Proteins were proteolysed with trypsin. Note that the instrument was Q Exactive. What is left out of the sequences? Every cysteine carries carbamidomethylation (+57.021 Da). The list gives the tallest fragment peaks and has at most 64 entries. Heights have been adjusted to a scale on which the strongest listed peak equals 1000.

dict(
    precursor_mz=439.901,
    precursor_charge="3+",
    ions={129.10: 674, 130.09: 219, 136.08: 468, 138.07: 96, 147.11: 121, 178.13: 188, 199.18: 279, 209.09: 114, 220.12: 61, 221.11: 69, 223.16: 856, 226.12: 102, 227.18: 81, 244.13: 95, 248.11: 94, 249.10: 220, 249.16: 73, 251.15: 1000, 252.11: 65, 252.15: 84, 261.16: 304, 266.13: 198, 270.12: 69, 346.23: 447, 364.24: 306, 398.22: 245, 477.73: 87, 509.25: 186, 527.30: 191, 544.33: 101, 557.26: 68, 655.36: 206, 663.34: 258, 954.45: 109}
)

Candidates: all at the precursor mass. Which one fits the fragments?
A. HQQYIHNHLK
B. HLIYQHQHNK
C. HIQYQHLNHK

Best fit: B

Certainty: confident, 99%
Assignments: 129.10 [y1-H2O], 130.09 [y1-NH3], 136.08 [immonium Y], 147.11 [y1], 199.18 [internal LI-CO], 223.16 [a2], 227.18 [internal LI], 244.13 [y2-NH3], 251.15 [b2], 252.11 [internal HN], 261.16 [y2], 266.13 [internal QH], 346.23 [b3-H2O], 364.24 [b3], 398.22 [y3], 477.73 [y7²⁺], 509.25 [y4-NH3], 527.30 [b4], 655.36 [b5], 663.34 [y5], 954.45 [y7]